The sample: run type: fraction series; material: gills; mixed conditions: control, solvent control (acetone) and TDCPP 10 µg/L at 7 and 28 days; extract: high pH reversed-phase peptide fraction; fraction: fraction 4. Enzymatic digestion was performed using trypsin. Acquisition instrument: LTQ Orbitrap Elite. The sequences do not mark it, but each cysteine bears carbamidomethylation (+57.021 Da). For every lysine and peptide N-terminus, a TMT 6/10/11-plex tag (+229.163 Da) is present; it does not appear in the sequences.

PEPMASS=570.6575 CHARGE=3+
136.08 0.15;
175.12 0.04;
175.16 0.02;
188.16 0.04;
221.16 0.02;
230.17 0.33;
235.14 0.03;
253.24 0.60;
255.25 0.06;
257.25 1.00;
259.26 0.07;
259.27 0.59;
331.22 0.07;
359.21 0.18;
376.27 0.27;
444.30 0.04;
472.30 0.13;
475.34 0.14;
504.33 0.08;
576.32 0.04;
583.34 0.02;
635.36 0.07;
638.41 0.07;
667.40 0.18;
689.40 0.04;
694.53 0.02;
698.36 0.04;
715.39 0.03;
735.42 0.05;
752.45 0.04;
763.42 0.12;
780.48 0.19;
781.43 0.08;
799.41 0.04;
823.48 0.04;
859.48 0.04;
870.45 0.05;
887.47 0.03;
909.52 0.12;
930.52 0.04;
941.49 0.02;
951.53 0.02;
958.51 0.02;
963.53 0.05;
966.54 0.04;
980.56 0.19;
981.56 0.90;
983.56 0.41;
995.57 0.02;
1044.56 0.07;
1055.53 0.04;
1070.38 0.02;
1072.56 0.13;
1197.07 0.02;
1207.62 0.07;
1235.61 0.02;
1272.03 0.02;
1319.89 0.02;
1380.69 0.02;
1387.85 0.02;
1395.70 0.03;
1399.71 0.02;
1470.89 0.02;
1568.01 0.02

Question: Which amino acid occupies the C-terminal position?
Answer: K = lysine.

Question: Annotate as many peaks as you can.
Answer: 376.27 = y1 +K, 475.34 = y2 +V, 638.41 = y3 +Y, 752.45 = y4 +N, 823.48 = y5 +A, 995.57 = y7 +TA, 715.39 = b4, 887.47 = b6 +TA, 958.51 = b7 +A, 1072.56 = b8 +N, 1235.61 = b9 +Y, 735.42 = y4-NH3, 1207.62 = y9-H2O, 583.34 = b3-NH3, 698.36 = b4-NH3, 799.41 = b5-NH3, 870.45 = b6-NH3, 941.49 = b7-NH3, 1055.53 = b8-NH3, 859.48 = a6, 930.52 = a7, 1044.56 = a8, 136.08 = imm(Y), 230.17 = whole tag

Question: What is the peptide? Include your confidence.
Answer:
#1 VRDDTAANYVK: 99%

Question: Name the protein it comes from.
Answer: Vitelline membrane outer layer 1-like protein (MGAL_10B064031, A0A8B6E1P9), residues 132 to 142.

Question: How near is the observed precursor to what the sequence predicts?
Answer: Error -0.4 ppm vs. calculated m/z 570.6577.

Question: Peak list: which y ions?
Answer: y1, y2, y3, y4, y5 and y7.